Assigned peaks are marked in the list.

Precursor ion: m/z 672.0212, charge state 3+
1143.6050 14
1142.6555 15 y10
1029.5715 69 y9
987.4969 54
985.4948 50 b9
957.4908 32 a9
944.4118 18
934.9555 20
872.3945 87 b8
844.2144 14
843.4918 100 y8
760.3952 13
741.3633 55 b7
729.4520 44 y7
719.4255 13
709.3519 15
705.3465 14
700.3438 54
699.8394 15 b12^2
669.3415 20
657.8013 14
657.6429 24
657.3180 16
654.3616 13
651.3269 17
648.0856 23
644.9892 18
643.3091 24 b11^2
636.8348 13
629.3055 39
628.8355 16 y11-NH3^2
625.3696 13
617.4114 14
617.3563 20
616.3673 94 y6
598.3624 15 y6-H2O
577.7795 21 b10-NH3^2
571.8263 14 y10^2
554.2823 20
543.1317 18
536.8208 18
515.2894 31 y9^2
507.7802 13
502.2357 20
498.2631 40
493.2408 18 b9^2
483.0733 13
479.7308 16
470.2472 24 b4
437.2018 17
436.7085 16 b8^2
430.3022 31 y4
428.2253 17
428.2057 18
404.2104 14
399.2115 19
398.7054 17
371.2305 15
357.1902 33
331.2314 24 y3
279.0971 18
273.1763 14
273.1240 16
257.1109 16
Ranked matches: {"QRGQVGDMIWNIGEVIAK": 0.99}
PTMs: none | Calculated mass: 2013.0466 Da | Precursor mass error: -2.4 ppm | Explained intensity: 48% | Species: Caulobacter vibrioides

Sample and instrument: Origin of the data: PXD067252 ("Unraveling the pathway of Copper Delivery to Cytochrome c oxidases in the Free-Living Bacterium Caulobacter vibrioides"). This one is from Caulobacter vibrioides NA1000. Recorded for this sample: strain: NA1000; material: whole cells. The protease here was trypsin. Instrument = timsTOF Pro.